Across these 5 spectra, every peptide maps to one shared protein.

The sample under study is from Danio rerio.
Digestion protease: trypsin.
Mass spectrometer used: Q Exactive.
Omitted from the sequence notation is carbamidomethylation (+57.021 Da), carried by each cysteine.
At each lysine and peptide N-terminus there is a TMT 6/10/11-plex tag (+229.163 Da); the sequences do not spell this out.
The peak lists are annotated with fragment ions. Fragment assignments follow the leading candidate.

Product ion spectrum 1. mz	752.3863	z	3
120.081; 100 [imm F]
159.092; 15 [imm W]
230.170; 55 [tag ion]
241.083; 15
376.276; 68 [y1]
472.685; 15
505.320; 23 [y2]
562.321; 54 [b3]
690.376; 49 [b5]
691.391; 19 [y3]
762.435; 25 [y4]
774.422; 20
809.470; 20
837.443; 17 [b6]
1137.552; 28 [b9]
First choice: FGQAGFNADVQEAWQ(deam)K
Match probability: 0.99
Alternatives: -

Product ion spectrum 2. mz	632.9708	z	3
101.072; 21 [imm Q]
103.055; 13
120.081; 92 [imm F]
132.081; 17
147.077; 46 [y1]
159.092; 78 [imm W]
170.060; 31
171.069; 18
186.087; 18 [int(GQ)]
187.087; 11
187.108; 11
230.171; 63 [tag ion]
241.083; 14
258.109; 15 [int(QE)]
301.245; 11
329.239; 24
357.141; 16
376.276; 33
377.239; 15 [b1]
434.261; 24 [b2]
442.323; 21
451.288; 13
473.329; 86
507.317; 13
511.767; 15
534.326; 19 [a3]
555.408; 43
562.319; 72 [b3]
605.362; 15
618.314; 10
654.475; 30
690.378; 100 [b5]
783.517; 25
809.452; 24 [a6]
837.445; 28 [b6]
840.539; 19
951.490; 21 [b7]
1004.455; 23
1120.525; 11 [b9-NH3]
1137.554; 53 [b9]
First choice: FGQAGFNADVQEAWQ
Match probability: 0.99
Alternatives: -

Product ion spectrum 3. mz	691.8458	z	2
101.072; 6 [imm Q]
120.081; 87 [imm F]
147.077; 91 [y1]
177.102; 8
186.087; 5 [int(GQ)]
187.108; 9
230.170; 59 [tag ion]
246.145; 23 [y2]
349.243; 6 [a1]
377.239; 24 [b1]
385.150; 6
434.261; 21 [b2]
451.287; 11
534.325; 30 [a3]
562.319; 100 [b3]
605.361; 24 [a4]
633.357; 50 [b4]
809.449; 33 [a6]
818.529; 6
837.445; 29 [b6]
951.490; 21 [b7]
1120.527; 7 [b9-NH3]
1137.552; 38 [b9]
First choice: FGQAGFNADVQ
Match probability: 0.99
Alternatives: -

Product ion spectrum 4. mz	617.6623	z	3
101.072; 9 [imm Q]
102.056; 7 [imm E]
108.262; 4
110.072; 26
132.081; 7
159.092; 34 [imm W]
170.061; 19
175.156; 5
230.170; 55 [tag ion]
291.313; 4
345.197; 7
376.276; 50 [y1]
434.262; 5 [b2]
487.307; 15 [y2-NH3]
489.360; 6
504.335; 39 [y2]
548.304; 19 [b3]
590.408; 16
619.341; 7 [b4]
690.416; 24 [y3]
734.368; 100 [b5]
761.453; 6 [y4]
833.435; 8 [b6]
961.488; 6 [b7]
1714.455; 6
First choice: GFNADVQEAWQK
Match probability: 0.99
Alternatives: -

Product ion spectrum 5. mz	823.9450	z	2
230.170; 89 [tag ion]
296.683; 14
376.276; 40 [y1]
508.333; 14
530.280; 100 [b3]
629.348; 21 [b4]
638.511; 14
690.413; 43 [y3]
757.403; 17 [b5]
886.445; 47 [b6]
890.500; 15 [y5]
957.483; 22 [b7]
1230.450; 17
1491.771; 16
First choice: NADVQEAWQK
Match probability: 0.99
Alternatives: -

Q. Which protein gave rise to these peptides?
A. Hemoglobin subunit beta-1 (ba1, Q90486).

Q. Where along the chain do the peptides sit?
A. FGQAGFNADVQ (119-129), FGQAGFNADVQEAWQ (119-133), FGQAGFNADVQEAWQK (119-134), GFNADVQEAWQK (123-134), NADVQEAWQK (125-134).

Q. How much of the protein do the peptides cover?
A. They account for 16 of the protein's 148 residues (11%).